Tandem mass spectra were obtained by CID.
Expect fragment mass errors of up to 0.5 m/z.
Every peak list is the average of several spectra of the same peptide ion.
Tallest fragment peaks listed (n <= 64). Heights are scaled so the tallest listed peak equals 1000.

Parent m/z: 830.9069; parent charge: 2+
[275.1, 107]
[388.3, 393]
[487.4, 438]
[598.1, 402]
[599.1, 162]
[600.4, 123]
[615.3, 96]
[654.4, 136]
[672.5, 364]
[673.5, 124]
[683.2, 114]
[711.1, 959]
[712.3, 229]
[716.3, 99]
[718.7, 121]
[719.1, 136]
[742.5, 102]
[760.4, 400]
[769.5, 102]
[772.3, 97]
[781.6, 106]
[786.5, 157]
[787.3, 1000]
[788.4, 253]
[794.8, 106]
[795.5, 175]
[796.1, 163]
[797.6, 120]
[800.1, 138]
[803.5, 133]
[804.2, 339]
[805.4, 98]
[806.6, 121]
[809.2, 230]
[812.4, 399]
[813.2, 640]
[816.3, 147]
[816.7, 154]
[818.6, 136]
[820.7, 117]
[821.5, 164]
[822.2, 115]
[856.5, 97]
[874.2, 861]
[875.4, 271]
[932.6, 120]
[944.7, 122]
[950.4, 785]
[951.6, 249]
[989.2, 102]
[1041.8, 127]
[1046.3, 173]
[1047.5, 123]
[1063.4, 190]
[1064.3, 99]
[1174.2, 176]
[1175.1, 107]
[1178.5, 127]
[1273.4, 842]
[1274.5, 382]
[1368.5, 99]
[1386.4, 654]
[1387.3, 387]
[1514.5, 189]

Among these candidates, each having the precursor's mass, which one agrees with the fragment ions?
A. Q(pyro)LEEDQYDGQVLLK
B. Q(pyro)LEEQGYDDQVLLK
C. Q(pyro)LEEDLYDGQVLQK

C
The b and y ions that match come to 8 for A, 5 for B and 20 for C.

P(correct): 0.99
Interpreted peaks: {"y2": 275.1, "y3": 388.3, "y4": 487.4, "b5": 598.1, "b5 M+1": 599.1, "y5": 615.3, "y11++ or y6-H2O": 654.4, "y6": 672.5, "y6 M+1": 673.5, "a6": 683.2, "b6": 711.1, "y12++": 718.7, "y7": 787.3, "y7 M+1": 788.4, "b7": 874.2, "y8": 950.4, "y8 M+1": 951.6, "b8": 989.2, "b9": 1046.3, "b9 M+1": 1047.5, "y9": 1063.4, "y9 M+1": 1064.3, "b10": 1174.2, "b10 M+1": 1175.1, "y10": 1178.5, "b11": 1273.4, "b11 M+1": 1274.5, "b12-H2O": 1368.5, "b12": 1386.4, "b12 M+1": 1387.3, "b13": 1514.5}